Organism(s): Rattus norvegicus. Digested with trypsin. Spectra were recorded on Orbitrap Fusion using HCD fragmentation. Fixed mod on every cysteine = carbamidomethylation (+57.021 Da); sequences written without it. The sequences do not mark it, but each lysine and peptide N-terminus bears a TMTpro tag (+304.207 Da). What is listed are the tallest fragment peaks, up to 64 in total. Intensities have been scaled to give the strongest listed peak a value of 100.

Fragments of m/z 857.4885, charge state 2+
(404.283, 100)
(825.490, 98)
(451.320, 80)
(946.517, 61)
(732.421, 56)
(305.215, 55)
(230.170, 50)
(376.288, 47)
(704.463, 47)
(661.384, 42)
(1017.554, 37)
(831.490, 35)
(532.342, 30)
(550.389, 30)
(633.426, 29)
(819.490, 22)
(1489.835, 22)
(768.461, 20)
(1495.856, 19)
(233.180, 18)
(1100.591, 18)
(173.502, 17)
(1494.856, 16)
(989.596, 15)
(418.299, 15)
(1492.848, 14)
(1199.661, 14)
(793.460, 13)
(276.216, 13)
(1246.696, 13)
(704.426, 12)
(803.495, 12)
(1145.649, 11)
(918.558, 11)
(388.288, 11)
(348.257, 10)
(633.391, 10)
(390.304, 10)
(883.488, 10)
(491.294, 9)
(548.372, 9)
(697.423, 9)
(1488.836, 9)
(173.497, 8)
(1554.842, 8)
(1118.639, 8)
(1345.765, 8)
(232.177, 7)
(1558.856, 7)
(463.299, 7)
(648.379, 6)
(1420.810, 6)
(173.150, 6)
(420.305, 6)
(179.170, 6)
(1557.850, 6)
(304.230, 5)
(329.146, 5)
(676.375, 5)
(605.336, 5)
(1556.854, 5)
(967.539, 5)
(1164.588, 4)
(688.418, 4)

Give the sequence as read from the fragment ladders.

Precursor at m/z 857.4885 and 2+, hence neutral mass 1712.962 Da.

y-ion series, C-terminus onward, starting at 19.018 (water plus a proton):
y1 451.320: +432.302 = K(+304.21)
y2 550.389: +99.069 = V
y3 697.423: +147.034 = M(+15.99)
y4 768.461: +71.038 = A
y5 883.488: +115.027 = D
Subtracting the last y ion from MH+: 830.48 = a stretch that the mass alone does not identify

b series, read from the N-terminus, starting from a proton (1.007):
b1 404.283: +403.276 = V with the terminal +304.21
b2 532.342: +128.059 = Q
b3 661.384: +129.042 = E
b4 732.421: +71.037 = A
b5 831.490: +99.069 = V
b6 946.517: +115.027 = D
b7 1017.554: +71.037 = A
b8 1164.588: +147.034 = M(+15.99)
(MH+ - H2O) less the final b ion: 531.37 = a gap, perhaps K(+304.21) + V

The peptide VQEAVDAM(+15.99)VK is the match, with a theoretical mass of 1712.963 Da.

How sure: 99%
Labelled peaks: b1 404.283, parent-CH4SO^2 825.490, y1 451.320, b6 946.517, b4 732.421, whole tag 305.215, a1 376.288, y4-CH4SO 704.463, b3 661.384, b7 1017.554, b5 831.490, b2 532.342, y2 550.389, y3-CH4SO 633.426, y5-CH4SO 819.490, y4 768.461, b8-CH4SO 1100.591, y7-CH4SO 989.596, b9-CH4SO 1199.661, y9-CH4SO 1246.696, a4 704.426, a5 803.495, y6-CH4SO 918.558, a3 633.391, y5 883.488, y3 697.423, y8-CH4SO 1118.639, int(QEA) 329.146, b8 1164.588